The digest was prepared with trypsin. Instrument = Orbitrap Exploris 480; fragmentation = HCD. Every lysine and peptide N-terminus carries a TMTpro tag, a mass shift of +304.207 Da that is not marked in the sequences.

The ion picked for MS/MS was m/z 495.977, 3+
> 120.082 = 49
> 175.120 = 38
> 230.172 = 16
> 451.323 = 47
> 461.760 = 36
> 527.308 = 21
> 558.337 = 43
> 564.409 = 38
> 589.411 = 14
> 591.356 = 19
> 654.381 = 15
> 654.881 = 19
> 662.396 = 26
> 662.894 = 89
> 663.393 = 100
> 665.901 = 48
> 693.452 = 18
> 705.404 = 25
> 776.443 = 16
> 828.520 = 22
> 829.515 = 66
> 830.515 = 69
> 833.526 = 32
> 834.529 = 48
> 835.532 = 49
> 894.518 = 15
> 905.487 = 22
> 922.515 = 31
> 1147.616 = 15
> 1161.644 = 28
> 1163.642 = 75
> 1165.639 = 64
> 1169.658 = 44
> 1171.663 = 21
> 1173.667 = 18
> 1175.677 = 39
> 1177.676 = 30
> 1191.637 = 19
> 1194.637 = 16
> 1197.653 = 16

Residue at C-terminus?
Lysine (K).

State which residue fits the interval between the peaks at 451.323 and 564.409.
A difference of 113.086 is observed; it matches leucine or isoleucine (L/I), residue mass 113.084.

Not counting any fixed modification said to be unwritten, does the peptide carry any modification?
No modifications to list.

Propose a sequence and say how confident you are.
RNFAELK (98%)

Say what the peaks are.
immonium F 120.082
y1 451.323
b5²⁺ 461.760
b2-NH3 558.337
y2 564.409
y3 693.452
b3-NH3 705.404
b4-NH3 776.443
a5 894.518
b5-NH3 905.487
b5 922.515

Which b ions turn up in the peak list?
b5.

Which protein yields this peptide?
Large ribosomal subunit protein uL30 (Rpl7, P14148), residues 45 to 51.